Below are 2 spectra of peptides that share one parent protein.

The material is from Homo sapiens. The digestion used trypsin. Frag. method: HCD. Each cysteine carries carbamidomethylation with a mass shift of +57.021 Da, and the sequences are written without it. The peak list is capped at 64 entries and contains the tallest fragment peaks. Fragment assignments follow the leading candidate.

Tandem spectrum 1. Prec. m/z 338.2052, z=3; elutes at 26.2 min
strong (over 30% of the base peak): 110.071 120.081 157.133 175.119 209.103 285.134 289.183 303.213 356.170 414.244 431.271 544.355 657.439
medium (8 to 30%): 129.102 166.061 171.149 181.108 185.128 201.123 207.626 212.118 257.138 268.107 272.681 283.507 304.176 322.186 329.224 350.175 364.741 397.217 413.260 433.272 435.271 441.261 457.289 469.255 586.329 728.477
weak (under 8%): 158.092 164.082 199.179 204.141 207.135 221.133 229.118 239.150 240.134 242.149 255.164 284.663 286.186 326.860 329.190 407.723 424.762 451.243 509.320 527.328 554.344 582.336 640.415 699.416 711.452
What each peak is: 175.119: y1 +R, 303.213: y2 +K, 431.271: y3 +Q, 544.355: y4 +I, 272.681: y4++, 657.439: y5 +L, 329.224: y5++, 728.477: y6 +A, 364.741: y6++, 433.272: y7++ +H, 289.183: y7+++, 285.134: b2 +FH, 356.170: b3 +A, 469.255: b4 +L, 582.336: b5 +I, 158.092: y1-NH3, 286.186: y2-NH3, 413.260: y3-H2O, 414.244: y3-NH3, 207.626: y3-NH3++, 527.328: y4-NH3, 640.415: y5-NH3, 711.452: y6-NH3, 424.762: y7-NH3++, 451.243: b4-H2O, 257.138: a2, 441.261: a4, 554.344: a5, 157.133: internal AL-CO, 181.108: internal HA-CO, 185.128: internal AL, 209.103: internal HA, 242.149: internal IQ, 322.186: internal HAL, 435.271: internal HALI, 110.071: Imm-H, 120.081: Imm-F
Candidate peptides:
* FHALIQKR, secure, 99%

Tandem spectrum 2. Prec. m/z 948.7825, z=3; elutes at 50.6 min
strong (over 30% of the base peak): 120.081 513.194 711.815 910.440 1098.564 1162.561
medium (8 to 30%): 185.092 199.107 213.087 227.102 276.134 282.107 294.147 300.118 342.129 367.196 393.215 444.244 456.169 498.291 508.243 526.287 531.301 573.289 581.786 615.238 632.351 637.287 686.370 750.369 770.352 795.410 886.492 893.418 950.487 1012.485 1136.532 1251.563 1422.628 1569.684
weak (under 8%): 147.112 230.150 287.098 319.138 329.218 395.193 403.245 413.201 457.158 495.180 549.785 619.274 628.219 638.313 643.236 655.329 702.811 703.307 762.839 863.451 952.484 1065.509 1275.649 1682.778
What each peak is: 147.112: y1 +K, 294.147: y2 +M[Oxidation], 393.215: y3 +V, 508.243: y4 +D, 637.287: y5 +E, 750.369: y6 +L, 863.451: y7 +L, 950.487: y8 +S, 1065.509: y9 +D, 1162.561: y10 +P, 581.786: y10++, 1275.649: y11 +I, 403.245: b3 +RVF, 531.301: b4 +Q, 632.351: b5 +T, 795.410: b6 +Y, 910.440: b7 +D, 1136.532: b9 +PE, 1251.563: b10 +D, 1422.628: b12 +NG, 711.815: b12++, 1569.684: b13 +F, 1682.778: b14 +I, 230.150: y2-CH4SO, 276.134: y2-H2O, 329.218: y3-CH4SO, 444.244: y4-CH4SO, 573.289: y5-CH4SO, 619.274: y5-H2O, 686.370: y6-CH4SO, 886.492: y8-CH4SO, 1098.564: y10-CH4SO, 549.785: y10-CH4SO++, 120.081: b2-NH3++, 893.418: b7-NH3, 702.811: b12-H2O++, 703.307: b12-NH3++, 185.092: internal DP-CO, 199.107: internal PE-CO, 213.087: internal DP, 227.102: internal PE, 282.107: internal PDS-H2O, 287.098: internal DNG, 300.118: internal PDS, 319.138: internal NGF, 342.129: internal DPE, 413.201: internal IPDS, 456.169: internal PEDN, 457.158: internal DPED, 513.194: internal PEDNG, 526.287: internal PDSLL, 655.329: internal PDSLLE
Candidate peptides:
* RVFQTYDPEDNGFIPDSLLEDVM[Oxidation]K, secure, 99%

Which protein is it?
Ubiquitin carboxyl-terminal hydrolase MINDY-3 (MINDY3, Q9H8M7).

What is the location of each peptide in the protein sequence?
FHALIQKR (149-156), RVFQTYDPEDNGFIPDSLLEDVMK (310-333).

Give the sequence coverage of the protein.
In residues: 32 of 445, or 7%.